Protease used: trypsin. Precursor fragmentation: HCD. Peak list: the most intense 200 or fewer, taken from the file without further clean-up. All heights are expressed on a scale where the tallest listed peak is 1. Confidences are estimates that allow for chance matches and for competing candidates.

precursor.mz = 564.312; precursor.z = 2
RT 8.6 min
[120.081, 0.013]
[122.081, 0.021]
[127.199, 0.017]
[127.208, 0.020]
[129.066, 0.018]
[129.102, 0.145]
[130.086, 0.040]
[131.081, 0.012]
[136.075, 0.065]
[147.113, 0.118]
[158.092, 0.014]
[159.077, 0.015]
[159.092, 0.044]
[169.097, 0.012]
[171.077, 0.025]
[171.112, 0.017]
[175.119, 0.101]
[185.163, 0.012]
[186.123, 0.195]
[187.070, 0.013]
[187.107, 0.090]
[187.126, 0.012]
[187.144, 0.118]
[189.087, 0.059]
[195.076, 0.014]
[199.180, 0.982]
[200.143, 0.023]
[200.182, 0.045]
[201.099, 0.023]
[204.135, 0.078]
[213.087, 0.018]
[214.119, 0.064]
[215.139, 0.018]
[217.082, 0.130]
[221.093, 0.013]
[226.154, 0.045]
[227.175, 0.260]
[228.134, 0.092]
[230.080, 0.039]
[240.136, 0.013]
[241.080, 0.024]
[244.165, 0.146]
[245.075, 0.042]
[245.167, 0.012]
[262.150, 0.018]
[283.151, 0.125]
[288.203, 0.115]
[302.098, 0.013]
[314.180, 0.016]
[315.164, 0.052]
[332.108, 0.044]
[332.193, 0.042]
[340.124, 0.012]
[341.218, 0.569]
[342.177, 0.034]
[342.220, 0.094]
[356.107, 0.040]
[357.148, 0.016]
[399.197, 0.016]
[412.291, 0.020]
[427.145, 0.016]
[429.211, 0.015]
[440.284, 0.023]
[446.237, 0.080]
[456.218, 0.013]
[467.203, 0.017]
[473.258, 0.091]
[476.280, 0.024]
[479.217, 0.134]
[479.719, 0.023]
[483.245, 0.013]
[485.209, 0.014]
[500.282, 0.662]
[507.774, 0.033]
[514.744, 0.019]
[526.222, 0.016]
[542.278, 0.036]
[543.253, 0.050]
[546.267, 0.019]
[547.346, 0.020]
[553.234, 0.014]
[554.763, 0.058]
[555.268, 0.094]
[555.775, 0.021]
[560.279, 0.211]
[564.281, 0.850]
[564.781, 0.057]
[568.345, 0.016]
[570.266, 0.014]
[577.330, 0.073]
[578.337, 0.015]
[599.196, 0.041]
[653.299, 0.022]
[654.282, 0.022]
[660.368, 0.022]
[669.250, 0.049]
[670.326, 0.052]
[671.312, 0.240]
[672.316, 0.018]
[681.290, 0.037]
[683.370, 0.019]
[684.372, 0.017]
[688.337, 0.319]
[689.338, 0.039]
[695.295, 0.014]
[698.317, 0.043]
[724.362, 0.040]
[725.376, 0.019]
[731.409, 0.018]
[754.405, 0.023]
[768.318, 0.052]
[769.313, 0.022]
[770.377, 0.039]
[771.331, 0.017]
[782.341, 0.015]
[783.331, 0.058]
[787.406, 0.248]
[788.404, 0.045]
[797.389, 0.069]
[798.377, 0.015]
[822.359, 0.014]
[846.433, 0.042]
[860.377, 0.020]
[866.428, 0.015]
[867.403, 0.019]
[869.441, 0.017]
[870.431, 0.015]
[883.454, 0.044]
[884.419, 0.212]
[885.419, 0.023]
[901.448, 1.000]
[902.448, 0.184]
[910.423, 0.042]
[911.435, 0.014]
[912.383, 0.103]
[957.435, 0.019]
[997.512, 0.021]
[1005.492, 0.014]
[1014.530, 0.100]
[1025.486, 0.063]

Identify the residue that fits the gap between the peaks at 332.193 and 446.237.
gap=114.044; residue=asparagine (N); residue mass=114.043

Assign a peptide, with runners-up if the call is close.
IINVQNNQGK
Reliability: 99%

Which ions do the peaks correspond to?
147.113: y1, 204.135: y2, 332.193: y3, 446.237: y4, 560.279: y5, 688.337: y6, 787.406: y7, 901.448: y8, 1014.530: y9, 507.774: y9²⁺, 227.175: b2, 341.218: b3, 440.284: b4, 568.345: b5, 129.102: y1-H2O, 130.086: y1-NH3, 186.123: y2-H2O, 187.107: y2-NH3, 314.180: y3-H2O, 315.164: y3-NH3, 429.211: y4-NH3, 543.253: y5-NH3, 671.312: y6-NH3, 770.377: y7-NH3, 884.419: y8-NH3, 997.512: y9-NH3, 199.180: a2, 412.291: a4, 214.119: NV internal, 228.134: IN internal, 342.177: NVQ internal, 456.218: NVQN internal, 485.209: QNNQ internal, 187.126: y2-H2O isotope, 200.182: a2 isotope, 342.220: b3 isotope, 672.316: y6-NH3 isotope, 689.338: y6 isotope, 788.404: y7 isotope, 885.419: y8-NH3 isotope, 902.448: y8 isotope